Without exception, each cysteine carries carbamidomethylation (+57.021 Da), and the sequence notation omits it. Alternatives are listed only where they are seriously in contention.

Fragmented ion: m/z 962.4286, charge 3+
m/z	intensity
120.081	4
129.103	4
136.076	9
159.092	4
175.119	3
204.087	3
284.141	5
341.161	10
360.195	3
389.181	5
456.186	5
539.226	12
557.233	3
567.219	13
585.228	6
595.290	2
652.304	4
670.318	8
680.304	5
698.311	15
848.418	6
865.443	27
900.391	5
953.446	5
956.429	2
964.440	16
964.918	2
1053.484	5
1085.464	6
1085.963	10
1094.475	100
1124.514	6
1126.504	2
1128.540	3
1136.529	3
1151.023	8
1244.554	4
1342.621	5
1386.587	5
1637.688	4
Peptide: EDGPWIPYQYYSGSCENTYSKANR
How sure: good
PTMs: only the fixed ones
Precursor error: +8.3 ppm
Bond coverage: 6 of 23
Source protein: Laminin subunit gamma-1 (LAMC1, P11047)
Position in protein: 168-191
Organism: Homo sapiens
Observed mass: 2884.264 Da
Interpreted peaks:
y18++: 1094.475
b6: 698.311
b5-H2O: 567.219
GPW internal: 341.161
y18-NH3++: 1085.963
immonium Y: 136.076
y19++: 1151.023
a6: 670.318
y18-H2O++: 1085.464
b5: 585.228
y15++: 900.391
PYQ internal: 389.181
b6-H2O: 680.304
PW internal: 284.141
DGPW internal: 456.186
y12: 1386.587
immonium W: 159.092
a5: 557.233
y1: 175.119
y3: 360.195
parent-H2O+++: 956.429

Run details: Derived from Homo sapiens. The digesting enzyme was trypsin. The peptide ions were fragmented by HCD.